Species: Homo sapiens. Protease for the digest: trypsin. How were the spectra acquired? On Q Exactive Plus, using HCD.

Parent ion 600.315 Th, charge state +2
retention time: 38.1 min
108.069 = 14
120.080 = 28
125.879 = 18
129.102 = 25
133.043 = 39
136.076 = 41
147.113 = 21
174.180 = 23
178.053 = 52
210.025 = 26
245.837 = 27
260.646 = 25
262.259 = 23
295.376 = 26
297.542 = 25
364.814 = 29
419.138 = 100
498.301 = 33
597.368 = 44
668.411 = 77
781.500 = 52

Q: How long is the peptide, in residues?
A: 10 amino acid residues.

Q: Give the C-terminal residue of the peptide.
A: Lysine, written K.

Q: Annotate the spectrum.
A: imm(F) at 120.080; y_1-H2O at 129.102; imm(C(cam)) at 133.043; y_1 at 147.113; b_3 at 419.138; y_4 at 498.301; y_5 at 597.368; y_6 at 668.411; y_7 at 781.500

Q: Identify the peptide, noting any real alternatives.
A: [Gln->pyro-Glu]-QFC[Carbamidomethyl]IAVTHLK [firm]

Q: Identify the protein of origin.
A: Nocturnin (NOCT, Q9UK39), residues 279 to 288.